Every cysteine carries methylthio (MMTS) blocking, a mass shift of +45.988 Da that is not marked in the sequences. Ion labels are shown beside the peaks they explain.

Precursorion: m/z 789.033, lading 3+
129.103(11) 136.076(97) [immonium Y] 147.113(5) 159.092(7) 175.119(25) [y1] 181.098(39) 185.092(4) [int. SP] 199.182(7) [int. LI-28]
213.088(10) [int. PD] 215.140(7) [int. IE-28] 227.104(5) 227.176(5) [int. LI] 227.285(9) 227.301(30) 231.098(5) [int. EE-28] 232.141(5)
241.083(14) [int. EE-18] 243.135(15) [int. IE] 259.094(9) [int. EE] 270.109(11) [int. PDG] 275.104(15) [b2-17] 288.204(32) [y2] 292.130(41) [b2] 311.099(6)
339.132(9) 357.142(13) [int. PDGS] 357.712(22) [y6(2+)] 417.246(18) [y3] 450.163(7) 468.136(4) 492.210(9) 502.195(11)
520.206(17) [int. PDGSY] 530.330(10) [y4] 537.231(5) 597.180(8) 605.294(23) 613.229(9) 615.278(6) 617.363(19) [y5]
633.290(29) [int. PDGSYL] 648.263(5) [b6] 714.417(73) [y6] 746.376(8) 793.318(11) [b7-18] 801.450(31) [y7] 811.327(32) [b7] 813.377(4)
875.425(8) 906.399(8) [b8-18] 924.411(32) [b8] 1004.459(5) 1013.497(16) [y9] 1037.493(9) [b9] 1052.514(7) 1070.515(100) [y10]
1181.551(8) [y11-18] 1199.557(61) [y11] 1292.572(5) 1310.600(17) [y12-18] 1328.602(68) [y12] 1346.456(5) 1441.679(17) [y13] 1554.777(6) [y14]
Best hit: YQPDGSYLIEEGN(-nh3)DSPSLELR
Posterior probability: 75%
Runners-up: n/a
Neutral mass: 2364.077 Da

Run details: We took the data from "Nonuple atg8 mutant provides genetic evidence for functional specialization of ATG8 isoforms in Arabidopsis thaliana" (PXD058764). Species of origin: Arabidopsis thaliana. Experimental condition: strain: Col-0; material: seedlings, 7-day-old; extract: streptavidin pull-down of biotinylated proteins, on-bead trypsin digest. The peptides result from digestion with trypsin. Instrument: Orbitrap Exploris 480 (fragmentation by HCD).